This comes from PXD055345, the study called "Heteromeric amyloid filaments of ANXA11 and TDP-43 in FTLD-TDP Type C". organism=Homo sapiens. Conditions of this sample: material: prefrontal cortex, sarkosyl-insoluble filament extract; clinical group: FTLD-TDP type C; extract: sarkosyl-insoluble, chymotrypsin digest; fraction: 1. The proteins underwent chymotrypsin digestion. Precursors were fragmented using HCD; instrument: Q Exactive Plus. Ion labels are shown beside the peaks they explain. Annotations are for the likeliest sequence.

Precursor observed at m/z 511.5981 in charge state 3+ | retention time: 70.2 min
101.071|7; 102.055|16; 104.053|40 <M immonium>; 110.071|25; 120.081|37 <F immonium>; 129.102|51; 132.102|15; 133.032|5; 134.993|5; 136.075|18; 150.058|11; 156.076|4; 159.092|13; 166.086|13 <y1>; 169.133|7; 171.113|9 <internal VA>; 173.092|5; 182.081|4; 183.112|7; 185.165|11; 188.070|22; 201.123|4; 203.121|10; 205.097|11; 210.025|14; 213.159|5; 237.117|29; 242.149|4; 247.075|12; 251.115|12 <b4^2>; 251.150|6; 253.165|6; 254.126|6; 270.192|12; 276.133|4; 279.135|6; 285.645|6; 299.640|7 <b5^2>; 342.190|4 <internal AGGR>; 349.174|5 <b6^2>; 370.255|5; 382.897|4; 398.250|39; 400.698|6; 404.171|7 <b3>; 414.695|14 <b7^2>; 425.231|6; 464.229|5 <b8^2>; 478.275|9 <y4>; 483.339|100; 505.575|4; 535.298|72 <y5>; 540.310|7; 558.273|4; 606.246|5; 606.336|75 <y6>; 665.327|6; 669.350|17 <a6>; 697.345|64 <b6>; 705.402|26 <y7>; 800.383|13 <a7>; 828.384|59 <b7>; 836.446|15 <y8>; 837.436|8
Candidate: C(+57.02)RSPPVMVAGGRVF
Reliability: secure
Theoretical neutral mass: 1531.7752 Da | Precursor mass error: -1.8 ppm | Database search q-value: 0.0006 | Precursor neutral mass: 1531.772 Da | Order not fixed by the main ion series: C1-S3, G11-V13